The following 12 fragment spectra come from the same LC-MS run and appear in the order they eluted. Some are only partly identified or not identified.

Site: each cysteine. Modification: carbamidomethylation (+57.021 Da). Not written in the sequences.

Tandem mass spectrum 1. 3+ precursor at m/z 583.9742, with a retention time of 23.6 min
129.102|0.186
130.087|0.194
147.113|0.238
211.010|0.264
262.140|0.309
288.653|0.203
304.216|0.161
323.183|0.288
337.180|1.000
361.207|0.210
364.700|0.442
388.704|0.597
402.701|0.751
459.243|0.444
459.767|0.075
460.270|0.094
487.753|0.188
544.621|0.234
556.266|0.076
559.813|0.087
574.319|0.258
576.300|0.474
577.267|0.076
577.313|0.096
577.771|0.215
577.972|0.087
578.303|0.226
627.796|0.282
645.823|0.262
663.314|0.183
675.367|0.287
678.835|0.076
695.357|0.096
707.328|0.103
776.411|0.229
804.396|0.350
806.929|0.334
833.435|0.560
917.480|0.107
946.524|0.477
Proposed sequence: HARPNPMLGTTGGVVDK (prob. 0.99)
Elemental formula: C74H124N24O23S
Matched intensity: 69%
Measured neutral mass: 1748.901 Da
Marked peaks:
129.102|0.186 <y1-H2O>
130.087|0.194 <y1-NH3>
147.113|0.238 <y1>
211.010|0.264 <unknown>
262.140|0.309 <y2>
288.653|0.203 <b5++>
304.216|0.161 <unknown>
323.183|0.288 <unknown>
337.180|1.000 <b6++>
361.207|0.210 <y3>
364.700|0.442 <unknown>
388.704|0.597 <unknown>
402.701|0.751 <b7++>
459.243|0.444 <b8++>
459.767|0.075 <unknown>
460.270|0.094 <unknown>
487.753|0.188 <b9++>
544.621|0.234 <unknown>
556.266|0.076 <unknown>
559.813|0.087 <unknown>
574.319|0.258 <y6>
576.300|0.474 <b5>
577.267|0.076 <unknown>
577.313|0.096 <unknown>
577.771|0.215 <unknown>
577.972|0.087 <p-H2O+++>
578.303|0.226 <p-NH3+++>
627.796|0.282 <unknown>
645.823|0.262 <b13++>
663.314|0.183 <unknown>
675.367|0.287 <y7>
678.835|0.076 <unknown>
695.357|0.096 <b14++>
707.328|0.103 <unknown>
776.411|0.229 <y8>
804.396|0.350 <b7>
806.929|0.334 <y16++>
833.435|0.560 <y9>
917.480|0.107 <b8>
946.524|0.477 <y10>

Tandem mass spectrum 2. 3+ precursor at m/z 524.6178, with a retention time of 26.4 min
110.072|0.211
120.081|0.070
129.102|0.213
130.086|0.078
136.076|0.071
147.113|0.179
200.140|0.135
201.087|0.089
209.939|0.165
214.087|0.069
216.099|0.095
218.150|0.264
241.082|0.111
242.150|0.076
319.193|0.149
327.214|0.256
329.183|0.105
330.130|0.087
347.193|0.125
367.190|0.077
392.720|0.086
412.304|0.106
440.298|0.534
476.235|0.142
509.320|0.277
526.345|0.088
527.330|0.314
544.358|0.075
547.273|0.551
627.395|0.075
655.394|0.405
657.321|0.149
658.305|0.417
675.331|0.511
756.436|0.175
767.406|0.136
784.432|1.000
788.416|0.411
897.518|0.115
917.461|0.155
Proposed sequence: RAVLSQELQAEEAK (prob. 0.99)
Elemental formula: C66H114N20O24
Matched intensity: 89%
Measured neutral mass: 1570.832 Da
Marked peaks:
110.072|0.211 <unknown>
120.081|0.070 <unknown>
129.102|0.213 <y1-H2O>
130.086|0.078 <y1-NH3>
136.076|0.071 <unknown>
147.113|0.179 <y1>
200.140|0.135 <y2-H2O>
201.087|0.089 <internal AE>
209.939|0.165 <unknown>
214.087|0.069 <unknown>
216.099|0.095 <internal SQ>
218.150|0.264 <y2>
241.082|0.111 <unknown>
242.150|0.076 <internal LQ>
319.193|0.149 <b6-H2O++>
327.214|0.256 <b3>
329.183|0.105 <y3-H2O>
330.130|0.087 <internal AEE>
347.193|0.125 <y3>
367.190|0.077 <unknown>
392.720|0.086 <b7++>
412.304|0.106 <a4>
440.298|0.534 <b4>
476.235|0.142 <y4>
509.320|0.277 <b5-H2O>
526.345|0.088 <unknown>
527.330|0.314 <b5>
544.358|0.075 <unknown>
547.273|0.551 <y5>
627.395|0.075 <a6>
655.394|0.405 <b6>
657.321|0.149 <y6-H2O>
658.305|0.417 <y6-NH3>
675.331|0.511 <y6>
756.436|0.175 <a7>
767.406|0.136 <b7-NH3>
784.432|1.000 <b7>
788.416|0.411 <y7>
897.518|0.115 <b8>
917.461|0.155 <y8>

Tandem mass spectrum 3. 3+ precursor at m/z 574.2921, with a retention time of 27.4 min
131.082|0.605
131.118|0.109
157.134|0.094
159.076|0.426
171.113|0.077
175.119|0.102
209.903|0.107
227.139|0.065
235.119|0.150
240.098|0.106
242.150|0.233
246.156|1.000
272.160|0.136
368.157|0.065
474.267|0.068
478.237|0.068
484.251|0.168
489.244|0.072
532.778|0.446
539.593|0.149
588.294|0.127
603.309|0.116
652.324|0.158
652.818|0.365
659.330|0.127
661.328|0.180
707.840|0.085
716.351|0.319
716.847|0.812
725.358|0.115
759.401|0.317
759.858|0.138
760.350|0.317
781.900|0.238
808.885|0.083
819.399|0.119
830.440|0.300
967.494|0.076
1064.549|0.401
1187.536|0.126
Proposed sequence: SALQQEPHAGVEIDAR (prob. 0.99)
Elemental formula: C72H117N23O26
Matched intensity: 78%
Measured neutral mass: 1719.854 Da
Marked peaks:
131.082|0.605 <a2>
131.118|0.109 <unknown>
157.134|0.094 <unknown>
159.076|0.426 <b2>
171.113|0.077 <unknown>
175.119|0.102 <y1>
209.903|0.107 <unknown>
227.139|0.065 <unknown>
235.119|0.150 <internal PH>
240.098|0.106 <unknown>
242.150|0.233 <internal LQ>
246.156|1.000 <y2>
272.160|0.136 <b3>
368.157|0.065 <unknown>
474.267|0.068 <y4>
478.237|0.068 <unknown>
484.251|0.168 <y9++>
489.244|0.072 <unknown>
532.778|0.446 <y10++>
539.593|0.149 <unknown>
588.294|0.127 <y11-H2O++>
603.309|0.116 <y5>
652.324|0.158 <y12-H2O++>
652.818|0.365 <y12-NH3++>
659.330|0.127 <unknown>
661.328|0.180 <y12++>
707.840|0.085 <unknown>
716.351|0.319 <y13-H2O++>
716.847|0.812 <y13-NH3++>
725.358|0.115 <y13++>
759.401|0.317 <y7>
759.858|0.138 <unknown>
760.350|0.317 <unknown>
781.900|0.238 <y14++>
808.885|0.083 <unknown>
819.399|0.119 <unknown>
830.440|0.300 <y8>
967.494|0.076 <y9>
1064.549|0.401 <y10>
1187.536|0.126 <unknown>

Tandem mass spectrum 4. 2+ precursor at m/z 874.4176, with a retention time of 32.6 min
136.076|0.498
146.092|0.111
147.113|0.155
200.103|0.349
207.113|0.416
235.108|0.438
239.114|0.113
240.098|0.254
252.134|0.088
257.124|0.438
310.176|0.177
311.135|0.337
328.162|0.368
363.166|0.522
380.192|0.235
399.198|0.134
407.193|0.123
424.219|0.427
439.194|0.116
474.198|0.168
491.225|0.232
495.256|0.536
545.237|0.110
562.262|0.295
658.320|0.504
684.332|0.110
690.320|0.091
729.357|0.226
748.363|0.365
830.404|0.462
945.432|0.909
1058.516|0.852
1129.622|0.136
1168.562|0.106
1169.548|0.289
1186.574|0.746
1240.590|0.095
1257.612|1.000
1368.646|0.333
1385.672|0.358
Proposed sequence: YAQQAQIDTAYANYK (prob. 0.99)
Elemental formula: C78H114N20O26
Matched intensity: 89%
Measured neutral mass: 1746.821 Da
Marked peaks:
136.076|0.498 <imm. Y>
146.092|0.111 <unknown>
147.113|0.155 <y1>
200.103|0.349 <internal AQ>
207.113|0.416 <a2>
235.108|0.438 <b2>
239.114|0.113 <unknown>
240.098|0.254 <unknown>
252.134|0.088 <unknown>
257.124|0.438 <internal QQ>
310.176|0.177 <y2>
311.135|0.337 <unknown>
328.162|0.368 <internal AQQ>
363.166|0.522 <b3>
380.192|0.235 <unknown>
399.198|0.134 <internal AQQA>
407.193|0.123 <y3-NH3>
424.219|0.427 <y3>
439.194|0.116 <unknown>
474.198|0.168 <b4-NH3>
491.225|0.232 <b4>
495.256|0.536 <y4>
545.237|0.110 <b5-NH3>
562.262|0.295 <b5>
658.320|0.504 <y5>
684.332|0.110 <y12-H2O++>
690.320|0.091 <b6>
729.357|0.226 <y6>
748.363|0.365 <y13-H2O++>
830.404|0.462 <y7>
945.432|0.909 <y8>
1058.516|0.852 <y9>
1129.622|0.136 <unknown>
1168.562|0.106 <y10-H2O>
1169.548|0.289 <y10-NH3>
1186.574|0.746 <y10>
1240.590|0.095 <y11-NH3>
1257.612|1.000 <y11>
1368.646|0.333 <y12-NH3>
1385.672|0.358 <y12>

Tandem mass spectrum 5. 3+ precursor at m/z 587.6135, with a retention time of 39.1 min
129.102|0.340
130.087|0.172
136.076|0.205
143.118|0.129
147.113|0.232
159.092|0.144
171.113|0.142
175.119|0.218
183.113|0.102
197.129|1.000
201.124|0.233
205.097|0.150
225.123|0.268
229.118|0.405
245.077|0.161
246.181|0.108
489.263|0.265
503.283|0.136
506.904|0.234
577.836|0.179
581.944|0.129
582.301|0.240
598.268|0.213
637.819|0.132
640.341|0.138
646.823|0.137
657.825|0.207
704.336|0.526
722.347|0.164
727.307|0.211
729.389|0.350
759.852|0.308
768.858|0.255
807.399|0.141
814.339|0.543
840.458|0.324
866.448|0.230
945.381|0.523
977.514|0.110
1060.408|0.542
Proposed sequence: [Gln->pyro-Glu]-QLEDEWHSLHEQVK (prob. 0.99)
Elemental formula: C78H113N21O26
Matched intensity: 52%
Measured neutral mass: 1759.819 Da
Marked peaks:
129.102|0.340 <y1-H2O>
130.087|0.172 <y1-NH3>
136.076|0.205 <unknown>
143.118|0.129 <unknown>
147.113|0.232 <y1>
159.092|0.144 <imm. W>
171.113|0.142 <unknown>
175.119|0.218 <unknown>
183.113|0.102 <internal SL-H2O>
197.129|1.000 <a2>
201.124|0.233 <internal SL>
205.097|0.150 <unknown>
225.123|0.268 <b2>
229.118|0.405 <unknown>
245.077|0.161 <internal ED>
246.181|0.108 <y2>
489.263|0.265 <y8++>
503.283|0.136 <y4>
506.904|0.234 <unknown>
577.836|0.179 <unknown>
581.944|0.129 <unknown>
582.301|0.240 <y9++>
598.268|0.213 <unknown>
637.819|0.132 <y10-H2O++>
640.341|0.138 <y5>
646.823|0.137 <y10++>
657.825|0.207 <unknown>
704.336|0.526 <y11++>
722.347|0.164 <unknown>
727.307|0.211 <unknown>
729.389|0.350 <unknown>
759.852|0.308 <y12-H2O++>
768.858|0.255 <y12++>
807.399|0.141 <unknown>
814.339|0.543 <unknown>
840.458|0.324 <y7>
866.448|0.230 <unknown>
945.381|0.523 <unknown>
977.514|0.110 <y8>
1060.408|0.542 <unknown>

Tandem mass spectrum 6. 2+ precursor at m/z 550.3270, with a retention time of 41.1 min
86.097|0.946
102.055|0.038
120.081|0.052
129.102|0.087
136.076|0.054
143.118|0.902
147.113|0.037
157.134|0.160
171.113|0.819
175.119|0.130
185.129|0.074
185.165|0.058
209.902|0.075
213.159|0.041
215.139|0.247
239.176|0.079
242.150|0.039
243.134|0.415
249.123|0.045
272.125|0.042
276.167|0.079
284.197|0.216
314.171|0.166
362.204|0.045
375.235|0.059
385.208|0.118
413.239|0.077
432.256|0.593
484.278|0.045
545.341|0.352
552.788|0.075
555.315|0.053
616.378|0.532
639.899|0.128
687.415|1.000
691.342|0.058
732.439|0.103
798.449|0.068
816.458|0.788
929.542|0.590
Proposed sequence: AVLEAALGVTR (prob. 0.99)
Elemental formula: C48H86N14O15
Matched intensity: 91%
Measured neutral mass: 1098.639 Da
Marked peaks:
86.097|0.946 <imm. L/I>
102.055|0.038 <imm. E>
120.081|0.052 <unknown>
129.102|0.087 <unknown>
136.076|0.054 <unknown>
143.118|0.902 <a2>
147.113|0.037 <unknown>
157.134|0.160 <internal AL-CO>
171.113|0.819 <b2>
175.119|0.130 <y1>
185.129|0.074 <internal AL>
185.165|0.058 <internal VL-CO>
209.902|0.075 <unknown>
213.159|0.041 <internal VL>
215.139|0.247 <internal LE-CO>
239.176|0.079 <unknown>
242.150|0.039 <internal ALG>
243.134|0.415 <internal LE>
249.123|0.045 <unknown>
272.125|0.042 <internal EAA>
276.167|0.079 <y2>
284.197|0.216 <b3>
314.171|0.166 <internal LEA>
362.204|0.045 <unknown>
375.235|0.059 <y3>
385.208|0.118 <internal LEAA>
413.239|0.077 <b4>
432.256|0.593 <y4>
484.278|0.045 <b5>
545.341|0.352 <y5>
552.788|0.075 <unknown>
555.315|0.053 <b6>
616.378|0.532 <y6>
639.899|0.128 <unknown>
687.415|1.000 <y7>
691.342|0.058 <unknown>
732.439|0.103 <unknown>
798.449|0.068 <y8-H2O>
816.458|0.788 <y8>
929.542|0.590 <y9>

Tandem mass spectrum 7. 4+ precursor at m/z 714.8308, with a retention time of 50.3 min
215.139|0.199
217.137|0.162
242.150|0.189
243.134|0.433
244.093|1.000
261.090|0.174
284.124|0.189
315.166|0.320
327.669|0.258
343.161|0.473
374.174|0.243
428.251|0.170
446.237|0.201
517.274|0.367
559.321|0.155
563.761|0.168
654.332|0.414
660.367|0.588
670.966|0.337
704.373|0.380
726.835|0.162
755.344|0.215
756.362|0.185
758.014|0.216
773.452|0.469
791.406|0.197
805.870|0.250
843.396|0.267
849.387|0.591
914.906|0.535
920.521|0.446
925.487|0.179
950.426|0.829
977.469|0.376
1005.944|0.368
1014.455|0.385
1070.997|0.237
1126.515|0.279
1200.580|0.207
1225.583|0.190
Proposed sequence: GGEVLEMLQAMSTGHDGSMGTIHASSPR (prob. 0.99)
Elemental formula: C116H190N36O42S3
Matched intensity: 65%
Measured neutral mass: 2855.294 Da
Marked peaks:
215.139|0.199 <internal TI>
217.137|0.162 <unknown>
242.150|0.189 <internal LQ>
243.134|0.433 <internal LE>
244.093|1.000 <b3>
261.090|0.174 <internal EM>
284.124|0.189 <unknown>
315.166|0.320 <a4>
327.669|0.258 <y6++>
343.161|0.473 <b4>
374.174|0.243 <internal LEM>
428.251|0.170 <unknown>
446.237|0.201 <y4>
517.274|0.367 <y5>
559.321|0.155 <unknown>
563.761|0.168 <unknown>
654.332|0.414 <y6>
660.367|0.588 <unknown>
670.966|0.337 <unknown>
704.373|0.380 <unknown>
726.835|0.162 <y14++>
755.344|0.215 <y15++>
756.362|0.185 <unknown>
758.014|0.216 <y22+++>
773.452|0.469 <unknown>
791.406|0.197 <unknown>
805.870|0.250 <y16++>
843.396|0.267 <unknown>
849.387|0.591 <y17++>
914.906|0.535 <y18++>
920.521|0.446 <unknown>
925.487|0.179 <y9>
950.426|0.829 <y19++>
977.469|0.376 <unknown>
1005.944|0.368 <y20-NH3++>
1014.455|0.385 <y20++>
1070.997|0.237 <y21++>
1126.515|0.279 <unknown>
1200.580|0.207 <y12>
1225.583|0.190 <unknown>

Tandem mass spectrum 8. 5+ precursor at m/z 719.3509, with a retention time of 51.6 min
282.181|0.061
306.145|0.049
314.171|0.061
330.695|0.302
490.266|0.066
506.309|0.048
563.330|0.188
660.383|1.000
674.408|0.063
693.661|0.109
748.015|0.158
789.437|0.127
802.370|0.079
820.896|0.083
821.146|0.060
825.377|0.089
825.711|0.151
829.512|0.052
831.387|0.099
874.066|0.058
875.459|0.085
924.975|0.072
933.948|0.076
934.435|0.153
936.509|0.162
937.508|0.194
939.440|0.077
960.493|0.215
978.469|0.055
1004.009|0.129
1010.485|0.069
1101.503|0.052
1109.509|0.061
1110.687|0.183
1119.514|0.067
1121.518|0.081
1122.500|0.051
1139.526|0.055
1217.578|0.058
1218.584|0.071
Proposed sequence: AIEPPLALDGAADHWDHRVDPDYYSQPGALFR (prob. 0.60)
Measured neutral mass: 3591.718 Da
Marked peaks:
282.181|0.061 <internal PLA>
306.145|0.049 <unknown>
314.171|0.061 <b3>
330.695|0.302 <y6++>
490.266|0.066 <b5-H2O>
506.309|0.048 <y4>
563.330|0.188 <y5>
660.383|1.000 <y6>
674.408|0.063 <unknown>
693.661|0.109 <unknown>
748.015|0.158 <unknown>
789.437|0.127 <unknown>
802.370|0.079 <unknown>
820.896|0.083 <unknown>
821.146|0.060 <unknown>
825.377|0.089 <y20+++>
825.711|0.151 <y20+++ isotope>
829.512|0.052 <unknown>
831.387|0.099 <unknown>
874.066|0.058 <unknown>
875.459|0.085 <unknown>
924.975|0.072 <unknown>
933.948|0.076 <unknown>
934.435|0.153 <unknown>
936.509|0.162 <unknown>
937.508|0.194 <unknown>
939.440|0.077 <unknown>
960.493|0.215 <unknown>
978.469|0.055 <unknown>
1004.009|0.129 <unknown>
1010.485|0.069 <unknown>
1101.503|0.052 <unknown>
1109.509|0.061 <unknown>
1110.687|0.183 <unknown>
1119.514|0.067 <unknown>
1121.518|0.081 <unknown>
1122.500|0.051 <unknown>
1139.526|0.055 <unknown>
1217.578|0.058 <unknown>
1218.584|0.071 <unknown>

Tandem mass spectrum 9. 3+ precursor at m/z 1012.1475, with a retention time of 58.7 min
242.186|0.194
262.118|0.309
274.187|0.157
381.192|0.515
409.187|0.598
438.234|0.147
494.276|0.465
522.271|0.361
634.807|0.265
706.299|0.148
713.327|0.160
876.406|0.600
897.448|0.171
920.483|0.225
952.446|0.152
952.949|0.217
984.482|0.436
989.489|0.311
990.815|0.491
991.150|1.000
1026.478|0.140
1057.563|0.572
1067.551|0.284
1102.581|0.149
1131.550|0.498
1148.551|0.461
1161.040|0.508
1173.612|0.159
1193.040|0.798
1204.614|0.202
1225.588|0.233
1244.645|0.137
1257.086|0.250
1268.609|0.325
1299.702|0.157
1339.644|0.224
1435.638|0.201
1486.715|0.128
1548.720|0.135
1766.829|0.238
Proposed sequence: GFGFIKPDEGEEELFAHFSAIQM[Oxidation]SGFK (prob. 0.99)
Elemental formula: C140H200N32O42S
Matched intensity: 76%
Measured neutral mass: 3033.421 Da
Marked peaks:
242.186|0.194 <internal IK>
262.118|0.309 <b3>
274.187|0.157 <unknown>
381.192|0.515 <a4>
409.187|0.598 <b4>
438.234|0.147 <y4>
494.276|0.465 <a5>
522.271|0.361 <b5>
634.807|0.265 <y11++>
706.299|0.148 <unknown>
713.327|0.160 <y6>
876.406|0.600 <unknown>
897.448|0.171 <y8>
920.483|0.225 <y9-CH4SO>
952.446|0.152 <b17++>
952.949|0.217 <b17++ isotope>
984.482|0.436 <y9>
989.489|0.311 <unknown>
990.815|0.491 <p-CH4SO+++>
991.150|1.000 <p-CH4SO+++ isotope>
1026.478|0.140 <unknown>
1057.563|0.572 <unknown>
1067.551|0.284 <y10-CH4SO>
1102.581|0.149 <unknown>
1131.550|0.498 <y10>
1148.551|0.461 <unknown>
1161.040|0.508 <y21-CH4SO++>
1173.612|0.159 <unknown>
1193.040|0.798 <y21++>
1204.614|0.202 <y11-CH4SO>
1225.588|0.233 <b22++>
1244.645|0.137 <unknown>
1257.086|0.250 <y22++>
1268.609|0.325 <y11>
1299.702|0.157 <unknown>
1339.644|0.224 <y12>
1435.638|0.201 <b13>
1486.715|0.128 <y13>
1548.720|0.135 <b14>
1766.829|0.238 <b16>

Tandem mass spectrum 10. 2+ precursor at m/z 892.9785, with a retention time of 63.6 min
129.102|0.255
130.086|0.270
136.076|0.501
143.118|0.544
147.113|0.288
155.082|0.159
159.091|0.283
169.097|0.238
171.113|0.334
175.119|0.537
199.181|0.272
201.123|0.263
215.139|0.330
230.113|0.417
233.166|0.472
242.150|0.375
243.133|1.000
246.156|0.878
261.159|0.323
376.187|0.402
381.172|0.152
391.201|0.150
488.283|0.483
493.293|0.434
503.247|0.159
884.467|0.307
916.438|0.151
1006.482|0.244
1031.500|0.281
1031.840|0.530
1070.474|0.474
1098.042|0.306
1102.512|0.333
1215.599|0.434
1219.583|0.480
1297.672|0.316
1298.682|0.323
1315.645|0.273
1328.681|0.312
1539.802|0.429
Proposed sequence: GISANIEDLLRDLEAR (prob. 0.90)
Elemental formula: C75H129N23O27
Matched intensity: 31%
Measured neutral mass: 1783.942 Da
Marked peaks:
129.102|0.255 <unknown>
130.086|0.270 <unknown>
136.076|0.501 <unknown>
143.118|0.544 <a2>
147.113|0.288 <unknown>
155.082|0.159 <unknown>
159.091|0.283 <unknown>
169.097|0.238 <unknown>
171.113|0.334 <b2>
175.119|0.537 <y1>
199.181|0.272 <unknown>
201.123|0.263 <unknown>
215.139|0.330 <unknown>
230.113|0.417 <unknown>
233.166|0.472 <unknown>
242.150|0.375 <unknown>
243.133|1.000 <unknown>
246.156|0.878 <y2>
261.159|0.323 <unknown>
376.187|0.402 <unknown>
381.172|0.152 <unknown>
391.201|0.150 <unknown>
488.283|0.483 <y4>
493.293|0.434 <y8++>
503.247|0.159 <unknown>
884.467|0.307 <p-NH3++>
916.438|0.151 <unknown>
1006.482|0.244 <unknown>
1031.500|0.281 <unknown>
1031.840|0.530 <unknown>
1070.474|0.474 <unknown>
1098.042|0.306 <unknown>
1102.512|0.333 <unknown>
1215.599|0.434 <unknown>
1219.583|0.480 <unknown>
1297.672|0.316 <b12>
1298.682|0.323 <b12 isotope>
1315.645|0.273 <unknown>
1328.681|0.312 <unknown>
1539.802|0.429 <b14>

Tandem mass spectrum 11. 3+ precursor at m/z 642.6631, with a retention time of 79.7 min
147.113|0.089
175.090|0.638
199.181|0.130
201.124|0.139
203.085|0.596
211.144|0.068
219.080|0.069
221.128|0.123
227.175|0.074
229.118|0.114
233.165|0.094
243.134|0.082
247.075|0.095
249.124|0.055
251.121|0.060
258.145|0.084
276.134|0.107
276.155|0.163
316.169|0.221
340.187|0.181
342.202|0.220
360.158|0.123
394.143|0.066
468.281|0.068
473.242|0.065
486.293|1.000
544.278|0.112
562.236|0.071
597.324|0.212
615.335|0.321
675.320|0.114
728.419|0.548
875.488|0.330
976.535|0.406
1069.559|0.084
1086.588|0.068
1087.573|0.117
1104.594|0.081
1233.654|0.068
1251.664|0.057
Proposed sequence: AMILDMFQTFIEPLEK (prob. 0.99)
Elemental formula: C89H140N18O25S2
Matched intensity: 96%
Measured neutral mass: 1924.967 Da
Marked peaks:
147.113|0.089 <y1>
175.090|0.638 <a2>
199.181|0.130 <internal IL-CO>
201.124|0.139 <internal LD-CO>
203.085|0.596 <b2>
211.144|0.068 <internal PL>
219.080|0.069 <internal DM-CO>
221.128|0.123 <internal TF-CO>
227.175|0.074 <internal IL>
229.118|0.114 <internal LD>
233.165|0.094 <unknown>
243.134|0.082 <internal IE>
247.075|0.095 <internal DM>
249.124|0.055 <internal TF>
251.121|0.060 <unknown>
258.145|0.084 <y2-H2O>
276.134|0.107 <internal FQ>
276.155|0.163 <y2>
316.169|0.221 <b3>
340.187|0.181 <internal IEP>
342.202|0.220 <internal ILD>
360.158|0.123 <internal LDM>
394.143|0.066 <internal DMF>
468.281|0.068 <y4-H2O>
473.242|0.065 <internal MILD>
486.293|1.000 <y4>
544.278|0.112 <b5>
562.236|0.071 <unknown>
597.324|0.212 <y5-H2O>
615.335|0.321 <y5>
675.320|0.114 <b6>
728.419|0.548 <y6>
875.488|0.330 <y7>
976.535|0.406 <y8>
1069.559|0.084 <unknown>
1086.588|0.068 <y9-H2O>
1087.573|0.117 <y9-NH3>
1104.594|0.081 <y9>
1233.654|0.068 <y10-H2O>
1251.664|0.057 <y10>

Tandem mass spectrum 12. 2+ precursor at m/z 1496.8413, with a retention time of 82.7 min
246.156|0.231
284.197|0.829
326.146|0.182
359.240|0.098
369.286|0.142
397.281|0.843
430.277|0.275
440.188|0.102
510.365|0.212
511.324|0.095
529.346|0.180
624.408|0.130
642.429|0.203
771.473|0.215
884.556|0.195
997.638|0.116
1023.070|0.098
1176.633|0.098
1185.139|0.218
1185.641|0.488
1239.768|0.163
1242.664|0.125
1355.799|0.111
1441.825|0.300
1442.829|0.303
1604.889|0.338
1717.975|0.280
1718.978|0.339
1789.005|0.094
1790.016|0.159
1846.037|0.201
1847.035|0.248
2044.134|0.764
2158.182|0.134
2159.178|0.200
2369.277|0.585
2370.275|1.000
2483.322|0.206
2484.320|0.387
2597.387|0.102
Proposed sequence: AIVIINPNNPTGALYSDELLLEIVAIAR (prob. 0.99)
Elemental formula: C136H226N34O41
Matched intensity: 95%
Measured neutral mass: 2991.668 Da
Marked peaks:
246.156|0.231 <y2>
284.197|0.829 <b3>
326.146|0.182 <internal NPN>
359.240|0.098 <y3>
369.286|0.142 <a4>
397.281|0.843 <b4>
430.277|0.275 <y4>
440.188|0.102 <internal NPNN>
510.365|0.212 <b5>
511.324|0.095 <unknown>
529.346|0.180 <y5>
624.408|0.130 <b6>
642.429|0.203 <y6>
771.473|0.215 <y7>
884.556|0.195 <y8>
997.638|0.116 <y9>
1023.070|0.098 <unknown>
1176.633|0.098 <y22-NH3++>
1185.139|0.218 <y22++>
1185.641|0.488 <y22++ isotope>
1239.768|0.163 <y11>
1242.664|0.125 <unknown>
1355.799|0.111 <unknown>
1441.825|0.300 <y13>
1442.829|0.303 <y13 isotope>
1604.889|0.338 <y14>
1717.975|0.280 <y15>
1718.978|0.339 <y15 isotope>
1789.005|0.094 <y16>
1790.016|0.159 <y16 isotope>
1846.037|0.201 <y17>
1847.035|0.248 <y17 isotope>
2044.134|0.764 <y19>
2158.182|0.134 <y20>
2159.178|0.200 <y20 isotope>
2369.277|0.585 <y22>
2370.275|1.000 <y22 isotope>
2483.322|0.206 <y23>
2484.320|0.387 <y23 isotope>
2597.387|0.102 <unknown>

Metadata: The sample was taken from Cupriavidus necator H16. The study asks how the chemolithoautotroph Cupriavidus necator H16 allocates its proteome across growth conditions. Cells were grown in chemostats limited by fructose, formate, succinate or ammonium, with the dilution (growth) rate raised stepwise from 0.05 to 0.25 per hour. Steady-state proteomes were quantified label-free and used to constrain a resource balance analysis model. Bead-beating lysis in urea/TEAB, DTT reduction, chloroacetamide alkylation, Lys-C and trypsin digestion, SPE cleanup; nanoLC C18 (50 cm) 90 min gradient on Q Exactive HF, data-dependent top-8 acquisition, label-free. Sample conditions: strain: H16 (DSM 428); genome: GCA_000009285.2; material: whole cells; setting: chemostat steady state; medium: minimal medium, ammonium limitation (fructose carbon source); dilution rate: 0.20 per hour. Digestion enzyme: trypsin. Fragmentation by HCD; spectra measured on Q Exactive HF.